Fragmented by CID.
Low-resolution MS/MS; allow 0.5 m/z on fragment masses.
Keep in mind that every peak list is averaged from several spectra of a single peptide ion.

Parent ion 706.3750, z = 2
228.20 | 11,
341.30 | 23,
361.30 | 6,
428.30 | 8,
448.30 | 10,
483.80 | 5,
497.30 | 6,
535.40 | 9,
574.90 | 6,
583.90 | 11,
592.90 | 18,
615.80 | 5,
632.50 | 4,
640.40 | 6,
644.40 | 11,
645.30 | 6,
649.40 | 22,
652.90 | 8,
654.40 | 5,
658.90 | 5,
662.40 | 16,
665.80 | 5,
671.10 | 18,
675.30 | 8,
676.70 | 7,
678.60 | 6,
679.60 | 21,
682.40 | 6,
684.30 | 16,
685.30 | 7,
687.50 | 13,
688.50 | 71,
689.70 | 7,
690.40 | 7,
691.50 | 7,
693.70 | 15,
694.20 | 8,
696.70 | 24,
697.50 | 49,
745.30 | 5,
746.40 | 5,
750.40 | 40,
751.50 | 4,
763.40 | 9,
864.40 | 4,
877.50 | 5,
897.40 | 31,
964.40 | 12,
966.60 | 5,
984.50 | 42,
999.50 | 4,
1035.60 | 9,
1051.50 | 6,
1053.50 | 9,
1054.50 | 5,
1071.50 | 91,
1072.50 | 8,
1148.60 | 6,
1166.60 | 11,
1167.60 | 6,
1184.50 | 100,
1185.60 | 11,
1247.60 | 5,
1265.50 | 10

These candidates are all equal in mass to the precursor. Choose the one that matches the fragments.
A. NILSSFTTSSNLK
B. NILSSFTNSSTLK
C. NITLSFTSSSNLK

Option: B; peptide: NILSSFTNSSTLK. In terms of matched b and y ions, the counts are 14 for A, 19 for B and 7 for C.

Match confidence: confident
Peak labels: b2 228.20; b3 341.30; y3 361.30; b4 428.30; y4 448.30; b5-H2O 497.30; y5 535.40; y11-H2O++ 583.90; y11++ 592.90; b6-H2O 644.40; y6 649.40; b6 662.40; precursor-H2O++ 697.50; b7-H2O 745.30; b7-NH3 746.40; y7 750.40; y7 13C 751.50; b7 763.40; b8 877.50; y8 897.40; b9 964.40; y9-H2O 966.60; y9 984.50; b10 1051.50; y10-H2O 1053.50; y10 1071.50; y10 13C 1072.50; y11-H2O 1166.60; y11 1184.50; y11 13C 1185.60; b12-H2O 1247.60; b12 1265.50